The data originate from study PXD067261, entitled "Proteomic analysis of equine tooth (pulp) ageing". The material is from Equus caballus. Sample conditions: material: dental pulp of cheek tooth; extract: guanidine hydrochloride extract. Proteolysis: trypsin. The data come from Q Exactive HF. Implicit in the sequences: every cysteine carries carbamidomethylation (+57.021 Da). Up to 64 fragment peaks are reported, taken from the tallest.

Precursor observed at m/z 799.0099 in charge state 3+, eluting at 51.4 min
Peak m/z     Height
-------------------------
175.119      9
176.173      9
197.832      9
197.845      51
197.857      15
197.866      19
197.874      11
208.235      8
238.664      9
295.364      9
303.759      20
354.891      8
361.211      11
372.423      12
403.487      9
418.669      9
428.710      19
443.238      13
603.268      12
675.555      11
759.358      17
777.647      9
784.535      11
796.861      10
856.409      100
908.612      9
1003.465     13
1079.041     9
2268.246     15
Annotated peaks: y(1) (175.119), y(8)++ (428.710), y(4) (443.238), y(5) (603.268), y(7) (759.358), y(8) (856.409)
Leading candidate: GVTCEDVNECEVFPGVCPNGR (high, 90%)
Modified residues: only the fixed ones | Calculated monoisotopic mass: 2394.0039 Da | Backbone bonds with an ion: 5 of 20 | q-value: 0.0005 | Protein: Fibrillin-2 (FBN2, F6ZXJ2) | Position in protein: 950-970 | Protein's organism: Equus caballus | Order not fixed by the main ion series: G1-F13, G15-V16, P18-G20